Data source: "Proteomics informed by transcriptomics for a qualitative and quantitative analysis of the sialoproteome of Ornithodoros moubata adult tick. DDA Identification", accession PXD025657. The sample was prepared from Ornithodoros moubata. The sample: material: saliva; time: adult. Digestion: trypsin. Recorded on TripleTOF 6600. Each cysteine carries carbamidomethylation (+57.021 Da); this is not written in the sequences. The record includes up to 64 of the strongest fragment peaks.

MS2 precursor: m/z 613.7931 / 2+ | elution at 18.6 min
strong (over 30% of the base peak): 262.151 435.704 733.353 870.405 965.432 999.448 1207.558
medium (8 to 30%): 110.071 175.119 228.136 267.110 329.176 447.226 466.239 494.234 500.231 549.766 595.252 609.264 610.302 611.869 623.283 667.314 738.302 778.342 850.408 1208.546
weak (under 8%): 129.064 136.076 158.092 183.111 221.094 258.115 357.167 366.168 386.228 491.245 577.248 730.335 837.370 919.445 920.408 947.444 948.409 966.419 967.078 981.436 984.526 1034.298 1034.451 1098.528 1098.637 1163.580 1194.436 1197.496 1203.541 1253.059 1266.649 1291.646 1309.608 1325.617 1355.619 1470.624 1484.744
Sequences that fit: {"GAVEHENLDSR": "99%"}
Modified residues: none
Calculated monoisotopic mass: 1225.5687 Da
Precursor error: +2.4 ppm
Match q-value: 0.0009
Taxon: Ornithodoros moubata
Observed mass: 1225.572 Da
Order not shown by the fragments: G1-A2, N7-L8
Fragment ions:
175.119 → y1
262.151 → y2
733.353 → y6
870.405 → y7
435.704 → y7++
999.448 → y8
500.231 → y8++
1098.528 → y9
549.766 → y9++
129.064 → b2
228.136 → b3
494.234 → b5
623.283 → b6
850.408 → b8
965.432 → b9
158.092 → y1-NH3
981.436 → y8-H2O
948.409 → b9-NH3
1034.451 → b10-H2O
466.239 → a5
267.110 → internal EH
110.071 → Imm-H